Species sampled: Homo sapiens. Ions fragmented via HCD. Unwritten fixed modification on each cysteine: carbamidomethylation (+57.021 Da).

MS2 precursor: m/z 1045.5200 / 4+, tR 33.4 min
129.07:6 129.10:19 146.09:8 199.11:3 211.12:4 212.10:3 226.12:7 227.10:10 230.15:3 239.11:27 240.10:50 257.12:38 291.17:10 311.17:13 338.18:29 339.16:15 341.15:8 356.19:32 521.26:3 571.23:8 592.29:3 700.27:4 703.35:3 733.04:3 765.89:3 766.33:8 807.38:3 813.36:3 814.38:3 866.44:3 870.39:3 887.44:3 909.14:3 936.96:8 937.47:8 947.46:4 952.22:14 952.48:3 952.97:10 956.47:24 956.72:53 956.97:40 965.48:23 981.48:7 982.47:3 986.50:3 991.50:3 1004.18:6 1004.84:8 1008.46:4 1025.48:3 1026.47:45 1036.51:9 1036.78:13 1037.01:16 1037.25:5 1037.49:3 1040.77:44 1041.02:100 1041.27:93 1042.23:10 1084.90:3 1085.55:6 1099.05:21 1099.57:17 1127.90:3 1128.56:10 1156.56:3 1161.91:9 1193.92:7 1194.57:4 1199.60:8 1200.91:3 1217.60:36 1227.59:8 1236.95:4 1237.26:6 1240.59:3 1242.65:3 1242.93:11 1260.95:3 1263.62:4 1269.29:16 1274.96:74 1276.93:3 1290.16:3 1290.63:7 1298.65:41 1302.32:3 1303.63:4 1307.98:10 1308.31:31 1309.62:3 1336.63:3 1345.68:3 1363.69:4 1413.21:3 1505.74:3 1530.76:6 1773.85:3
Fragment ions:
y3	291.17
y5	521.26
y6	592.29
y8	807.38
y10	991.50
y12	1217.60
y13	1345.68
y16	1530.76
y16(2+)	765.89
y18	1773.85
y18(2+)	887.44
y19(2+)	936.96
y20(2+)	986.50
y22(2+)	1099.05
y22(3+)	733.04
y24(2+)	1199.60
y26(2+)	1298.65
y28(2+)	1413.21
y30(2+)	1505.74
y30(3+)	1004.18
y32(3+)	1084.90
y33(3+)	1127.90
y37(3+)	1274.96
y37(4+)	956.47
y38(3+)	1307.98
b2	257.12
b3	356.19
y1-H2O	129.10
b2-H2O	239.11
b2-NH3	240.10
b3-H2O	338.18
b3-NH3	339.16
b18-H2O(2+)	982.47
b22-NH3(2+)	1194.57
precursor-H2O(4+)	1040.77
precursor-NH3(4+)	1041.02
GA internal	129.07
PT internal	199.11
NP internal	212.10
PQ internal	226.12
PE internal	227.10
TK internal	230.15
PEN internal	341.15
PENTE internal	571.23
PENTEE internal	700.27
y37(4+) isotope	956.72
y37(4+) 2nd isotope	956.97
precursor-NH3(4+) isotope	1041.27
y38(3+) isotope	1308.31
Suggested sequence: QQVPENTEELGQTKPTSNPQVVNEGGAKPELASQATEGSK as its M+1 isotope
Confidence: 0.85
Not ruled out: none found
PTMs: none; Elemental formula: C174H285N51O68; Calculated monoisotopic mass: 4177.0411 Da; Source protein: THUMP domain-containing protein 1 (THUMPD1, Q9NXG2); Residues: 307-346; Observed mass: 4178.051 Da (M+1 peak)